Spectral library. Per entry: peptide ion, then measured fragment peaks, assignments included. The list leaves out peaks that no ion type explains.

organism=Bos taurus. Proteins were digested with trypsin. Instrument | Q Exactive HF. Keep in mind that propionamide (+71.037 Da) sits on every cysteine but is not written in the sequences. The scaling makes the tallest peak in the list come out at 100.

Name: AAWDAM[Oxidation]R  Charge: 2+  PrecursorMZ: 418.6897
productMz:112.087, height:12, ann:imm R-NH3
productMz:115.087, height:100, ann:a2
productMz:143.081, height:83, ann:b2
productMz:159.091, height:97, ann:imm W
productMz:175.120, height:76, ann:y1
productMz:329.193, height:20, ann:y3-CH4SO
productMz:339.139, height:100, ann:y5-NH3++
productMz:393.190, height:39, ann:y3
productMz:444.219, height:41, ann:y4-CH4SO
productMz:508.220, height:54, ann:y4
productMz:694.290, height:21, ann:y5
Assignment confidence: 0.95